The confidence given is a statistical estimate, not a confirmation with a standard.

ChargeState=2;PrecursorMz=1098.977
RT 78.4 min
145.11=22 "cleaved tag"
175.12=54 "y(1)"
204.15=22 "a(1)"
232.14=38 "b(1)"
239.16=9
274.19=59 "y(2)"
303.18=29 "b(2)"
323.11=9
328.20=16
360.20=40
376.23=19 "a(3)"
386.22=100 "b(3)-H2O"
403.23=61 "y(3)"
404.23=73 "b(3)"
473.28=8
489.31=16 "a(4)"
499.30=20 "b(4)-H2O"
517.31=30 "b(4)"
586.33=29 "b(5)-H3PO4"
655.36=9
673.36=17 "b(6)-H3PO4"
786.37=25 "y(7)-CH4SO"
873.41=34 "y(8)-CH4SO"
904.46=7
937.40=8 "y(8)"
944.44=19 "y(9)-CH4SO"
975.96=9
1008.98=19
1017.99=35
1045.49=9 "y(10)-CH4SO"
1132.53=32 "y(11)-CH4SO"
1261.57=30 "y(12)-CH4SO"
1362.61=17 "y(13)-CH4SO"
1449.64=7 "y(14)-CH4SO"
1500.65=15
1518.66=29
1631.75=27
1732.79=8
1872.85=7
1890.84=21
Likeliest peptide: (+144.10)-SATLS(+79.97)STESTASGM(+15.99)QDEVR (35%); alternatively (+144.10)-SATLSS(+79.97)TESTASGM(+15.99)QDEVR (25%); alternatively (+144.10)-SATLSSTES(+79.97)TASGM(+15.99)QDEVR (15%); alternatively (+144.10)-SATLSST(+79.97)ESTASGM(+15.99)QDEVR (10%)
Taxon: Mus musculus
Precursor neutral mass: 2195.939 Da

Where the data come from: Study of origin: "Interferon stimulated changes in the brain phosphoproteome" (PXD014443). Sample from Mus musculus. Conditions of this sample: material: primary astrocytes; extract: singly phosphorylated peptides; fraction: 2. The peptides result from digestion with trypsin. The instrument in this experiment was Q Exactive.